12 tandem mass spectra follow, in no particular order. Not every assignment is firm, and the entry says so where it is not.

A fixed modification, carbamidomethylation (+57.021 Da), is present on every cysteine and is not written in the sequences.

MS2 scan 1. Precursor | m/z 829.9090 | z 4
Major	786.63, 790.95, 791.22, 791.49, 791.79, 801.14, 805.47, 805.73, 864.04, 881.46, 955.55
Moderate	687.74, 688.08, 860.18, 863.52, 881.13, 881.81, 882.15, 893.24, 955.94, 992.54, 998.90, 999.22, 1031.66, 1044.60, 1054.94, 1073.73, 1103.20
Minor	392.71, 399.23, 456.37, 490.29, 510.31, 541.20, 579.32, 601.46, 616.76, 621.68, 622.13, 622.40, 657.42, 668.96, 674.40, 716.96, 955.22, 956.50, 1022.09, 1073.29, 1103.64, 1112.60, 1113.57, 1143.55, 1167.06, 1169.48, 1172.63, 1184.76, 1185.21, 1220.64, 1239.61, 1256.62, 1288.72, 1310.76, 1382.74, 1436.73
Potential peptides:
1. VGPAEWTHAYGSPTHNAGFSVSAHAPAWVRR (fairly confident, 90%)
Matched peaks:
392.71  y(6)^2+
992.54  y(8)
668.96  y(12)^2+
863.52  y(16)^2+
688.08  y(19)^3+
716.96  y(20)^3+
1103.20  y(21)^2+
1184.76  y(22)^2+
1288.72  y(24)^2+
893.24  y(25)^3+
955.55  y(26)^3+
1073.29  y(30)^3+
1112.60  b(10)
1169.48  b(11)
1256.62  b(12)
1436.73  b(14)-H2O
1022.09  y(28)^3+ or y(19)-H2O^2+
1113.57  b(10) isotope

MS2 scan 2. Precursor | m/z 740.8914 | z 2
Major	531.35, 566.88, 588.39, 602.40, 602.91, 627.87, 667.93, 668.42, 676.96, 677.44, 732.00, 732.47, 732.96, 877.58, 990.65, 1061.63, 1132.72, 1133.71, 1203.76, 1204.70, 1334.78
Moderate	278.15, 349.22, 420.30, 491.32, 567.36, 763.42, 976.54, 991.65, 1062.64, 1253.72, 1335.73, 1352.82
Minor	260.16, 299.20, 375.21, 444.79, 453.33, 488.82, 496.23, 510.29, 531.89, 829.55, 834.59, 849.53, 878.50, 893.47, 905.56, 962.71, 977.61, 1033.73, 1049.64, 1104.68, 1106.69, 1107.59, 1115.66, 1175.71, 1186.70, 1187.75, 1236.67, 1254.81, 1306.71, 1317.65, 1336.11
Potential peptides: no confident match

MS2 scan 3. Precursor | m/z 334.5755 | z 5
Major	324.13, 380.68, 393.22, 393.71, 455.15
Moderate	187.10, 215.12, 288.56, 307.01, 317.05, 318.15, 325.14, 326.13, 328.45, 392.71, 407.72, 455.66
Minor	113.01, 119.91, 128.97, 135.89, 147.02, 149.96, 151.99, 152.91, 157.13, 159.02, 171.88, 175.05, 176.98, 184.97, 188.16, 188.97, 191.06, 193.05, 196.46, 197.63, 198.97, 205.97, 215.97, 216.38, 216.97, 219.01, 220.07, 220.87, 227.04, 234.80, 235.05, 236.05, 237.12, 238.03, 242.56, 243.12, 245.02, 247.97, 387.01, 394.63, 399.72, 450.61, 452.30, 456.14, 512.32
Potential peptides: not identified

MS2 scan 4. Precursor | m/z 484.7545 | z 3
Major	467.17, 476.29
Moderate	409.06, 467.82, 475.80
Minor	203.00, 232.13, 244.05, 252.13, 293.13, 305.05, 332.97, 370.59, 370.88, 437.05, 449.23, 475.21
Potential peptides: no confident match

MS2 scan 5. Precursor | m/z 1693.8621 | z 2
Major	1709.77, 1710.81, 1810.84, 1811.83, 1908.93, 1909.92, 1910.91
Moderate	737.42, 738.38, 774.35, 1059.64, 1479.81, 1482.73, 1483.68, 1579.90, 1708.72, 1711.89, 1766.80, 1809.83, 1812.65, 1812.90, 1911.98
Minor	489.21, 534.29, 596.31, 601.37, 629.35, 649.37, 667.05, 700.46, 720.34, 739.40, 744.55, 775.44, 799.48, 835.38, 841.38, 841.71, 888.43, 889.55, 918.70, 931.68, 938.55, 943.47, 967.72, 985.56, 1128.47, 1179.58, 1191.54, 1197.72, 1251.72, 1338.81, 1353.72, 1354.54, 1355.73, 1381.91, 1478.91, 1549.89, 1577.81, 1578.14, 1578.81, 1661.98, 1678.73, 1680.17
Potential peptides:
1. ANPVLLEPIFGVEVVTPEEYMGDIIGDINSR (leaning, 75%)
Matched peaks:
489.21  y(4)
774.35  y(7)
1059.64  y(10)
1353.72  y(12)
1482.73  y(13)
1708.72  y(15)
1809.83  y(16)
1908.93  y(17)
737.42  b(7)
1478.91  b(14)
1577.81  b(15)
985.56  y(9)-NH3
720.34  b(7)-NH3
1661.98  b(16)-NH3
1549.89  a(15)
775.44  y(7) isotope
1483.68  y(13) isotope
1909.92  y(17) isotope

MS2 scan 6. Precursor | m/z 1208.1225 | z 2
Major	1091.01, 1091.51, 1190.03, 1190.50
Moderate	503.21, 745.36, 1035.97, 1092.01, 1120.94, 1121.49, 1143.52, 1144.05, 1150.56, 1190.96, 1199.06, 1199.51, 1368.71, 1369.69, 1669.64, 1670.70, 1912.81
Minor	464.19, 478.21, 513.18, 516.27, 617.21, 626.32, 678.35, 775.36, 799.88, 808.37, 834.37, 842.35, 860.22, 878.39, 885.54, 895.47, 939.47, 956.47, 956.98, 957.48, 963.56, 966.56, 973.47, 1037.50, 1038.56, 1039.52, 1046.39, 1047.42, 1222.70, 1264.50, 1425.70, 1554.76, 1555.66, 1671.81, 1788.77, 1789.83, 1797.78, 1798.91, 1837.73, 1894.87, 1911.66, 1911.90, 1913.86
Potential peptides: unassigned

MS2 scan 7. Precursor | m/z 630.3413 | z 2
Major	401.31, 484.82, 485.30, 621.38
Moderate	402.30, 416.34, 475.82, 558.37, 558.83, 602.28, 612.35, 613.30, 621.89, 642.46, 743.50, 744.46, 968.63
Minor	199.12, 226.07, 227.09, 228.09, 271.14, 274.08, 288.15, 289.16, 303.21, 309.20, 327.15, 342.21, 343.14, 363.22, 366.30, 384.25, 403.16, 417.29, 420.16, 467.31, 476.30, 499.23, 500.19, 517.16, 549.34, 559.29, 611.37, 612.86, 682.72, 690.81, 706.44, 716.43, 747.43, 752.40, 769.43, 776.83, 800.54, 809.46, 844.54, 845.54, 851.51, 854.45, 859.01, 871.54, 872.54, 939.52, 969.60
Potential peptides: unassigned

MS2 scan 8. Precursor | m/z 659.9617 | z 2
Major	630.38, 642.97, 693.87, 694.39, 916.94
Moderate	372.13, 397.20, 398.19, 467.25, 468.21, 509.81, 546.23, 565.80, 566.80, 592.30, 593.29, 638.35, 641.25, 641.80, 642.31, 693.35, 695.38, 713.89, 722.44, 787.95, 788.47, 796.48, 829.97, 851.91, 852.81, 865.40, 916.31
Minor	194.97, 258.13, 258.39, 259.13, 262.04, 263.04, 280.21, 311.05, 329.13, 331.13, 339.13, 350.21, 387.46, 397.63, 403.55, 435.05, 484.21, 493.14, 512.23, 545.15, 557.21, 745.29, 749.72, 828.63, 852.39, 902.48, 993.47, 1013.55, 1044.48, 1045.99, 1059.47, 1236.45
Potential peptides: unknown

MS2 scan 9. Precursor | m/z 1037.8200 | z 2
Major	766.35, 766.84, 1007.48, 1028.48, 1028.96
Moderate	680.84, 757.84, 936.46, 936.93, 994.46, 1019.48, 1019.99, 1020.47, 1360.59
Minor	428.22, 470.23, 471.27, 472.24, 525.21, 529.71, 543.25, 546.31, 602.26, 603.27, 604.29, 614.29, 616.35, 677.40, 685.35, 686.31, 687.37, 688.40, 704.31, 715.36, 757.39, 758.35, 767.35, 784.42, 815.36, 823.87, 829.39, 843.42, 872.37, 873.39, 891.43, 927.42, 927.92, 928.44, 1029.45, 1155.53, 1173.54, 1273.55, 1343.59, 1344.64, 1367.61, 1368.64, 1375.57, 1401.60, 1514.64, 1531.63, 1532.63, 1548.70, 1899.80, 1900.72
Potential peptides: none found

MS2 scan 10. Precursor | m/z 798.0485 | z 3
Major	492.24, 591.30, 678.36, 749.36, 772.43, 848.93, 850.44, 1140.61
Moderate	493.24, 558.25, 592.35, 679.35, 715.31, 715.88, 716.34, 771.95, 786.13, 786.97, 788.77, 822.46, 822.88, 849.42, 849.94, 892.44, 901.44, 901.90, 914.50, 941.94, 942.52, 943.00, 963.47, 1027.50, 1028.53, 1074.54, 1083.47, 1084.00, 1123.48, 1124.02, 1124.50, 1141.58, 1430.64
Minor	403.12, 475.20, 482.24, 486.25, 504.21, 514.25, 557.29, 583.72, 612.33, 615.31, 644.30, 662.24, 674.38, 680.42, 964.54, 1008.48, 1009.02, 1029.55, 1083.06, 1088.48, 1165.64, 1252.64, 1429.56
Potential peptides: none found

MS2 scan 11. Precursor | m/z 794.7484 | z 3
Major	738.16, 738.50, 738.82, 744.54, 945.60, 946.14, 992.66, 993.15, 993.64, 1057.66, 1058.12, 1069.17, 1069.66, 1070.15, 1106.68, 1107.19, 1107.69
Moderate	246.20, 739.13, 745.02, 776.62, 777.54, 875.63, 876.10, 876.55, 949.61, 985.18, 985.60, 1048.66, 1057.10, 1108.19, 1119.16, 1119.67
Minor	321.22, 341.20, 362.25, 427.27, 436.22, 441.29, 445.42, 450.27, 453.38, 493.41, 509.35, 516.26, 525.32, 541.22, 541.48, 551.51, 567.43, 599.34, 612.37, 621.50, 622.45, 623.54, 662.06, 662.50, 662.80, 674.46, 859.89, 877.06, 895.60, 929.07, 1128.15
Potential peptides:
1. GIVESFFDSIRETLARGEEVK (fairly confident, 85%)
Matched peaks:
246.20  y(2)
744.54  y(13)^2+
875.63  y(15)^2+
992.66  y(17)^2+
1057.10  y(18)^2+
1106.68  y(19)^2+
738.16  y(19)^3+
895.60  b(8)
1069.17  b(19)^2+
985.60  y(9)-NH3

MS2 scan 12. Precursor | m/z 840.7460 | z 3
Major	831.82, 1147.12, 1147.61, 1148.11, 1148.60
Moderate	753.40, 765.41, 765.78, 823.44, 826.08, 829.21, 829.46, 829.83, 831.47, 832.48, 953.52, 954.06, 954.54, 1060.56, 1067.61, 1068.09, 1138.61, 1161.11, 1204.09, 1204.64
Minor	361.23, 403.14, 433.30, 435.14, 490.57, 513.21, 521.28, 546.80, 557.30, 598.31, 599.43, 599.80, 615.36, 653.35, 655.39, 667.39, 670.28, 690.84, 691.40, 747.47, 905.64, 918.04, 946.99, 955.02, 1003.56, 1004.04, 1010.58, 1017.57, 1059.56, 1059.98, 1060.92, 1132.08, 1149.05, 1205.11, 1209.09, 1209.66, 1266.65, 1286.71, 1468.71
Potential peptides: no confident match

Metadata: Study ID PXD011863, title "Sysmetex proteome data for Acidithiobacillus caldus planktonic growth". This one is from Acidithiobacillus caldus. Protein digestion was performed with trypsin. The measurements were made on LTQ Orbitrap Elite. MS2 resolution: low (0.5 m/z tolerance).